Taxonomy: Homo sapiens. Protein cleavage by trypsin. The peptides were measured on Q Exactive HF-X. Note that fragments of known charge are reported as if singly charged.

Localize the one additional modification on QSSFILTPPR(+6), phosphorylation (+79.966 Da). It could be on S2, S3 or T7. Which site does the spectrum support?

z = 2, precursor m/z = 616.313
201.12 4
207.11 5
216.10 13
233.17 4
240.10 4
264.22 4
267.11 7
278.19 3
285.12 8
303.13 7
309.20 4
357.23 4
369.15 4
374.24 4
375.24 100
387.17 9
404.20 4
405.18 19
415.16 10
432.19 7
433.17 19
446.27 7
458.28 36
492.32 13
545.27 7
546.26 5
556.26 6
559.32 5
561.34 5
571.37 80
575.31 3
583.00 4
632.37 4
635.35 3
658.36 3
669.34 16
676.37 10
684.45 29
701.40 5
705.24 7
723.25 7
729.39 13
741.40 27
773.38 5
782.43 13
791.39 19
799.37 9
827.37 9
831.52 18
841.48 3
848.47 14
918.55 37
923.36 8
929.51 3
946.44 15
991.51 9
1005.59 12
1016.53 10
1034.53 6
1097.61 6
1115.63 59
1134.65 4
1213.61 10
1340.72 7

The evidence from y5 at 669.34, b6 at 676.37 and y6 at 782.43 fits T7 and not S3. The fragment evidence, b2 at 216.10, y5 at 669.34 and y6 at 782.43, agrees with T7 but not with S2. Result: site T7, QSSFILT(ph)PPR(+6).

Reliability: confident
Explained peaks: 278.19 = y2; 375.24 = y3; 556.26 = y4; 669.34 = y5; 782.43 = y6; 929.51 = y7; 1016.53 = y8; 216.10 = b2; 303.13 = b3; 676.37 = b6; 357.23 = y3-H2O; 458.28 = y4-H3PO4; 571.37 = y5-H3PO4; 684.45 = y6-H3PO4; 831.52 = y7-H3PO4; 918.55 = y8-H3PO4; 1005.59 = y9-H3PO4; 285.12 = b3-H2O; 432.19 = b4-H2O; 433.17 = b4-NH3; 545.27 = b5-H2O; 546.26 = b5-NH3; 658.36 = b6-H2O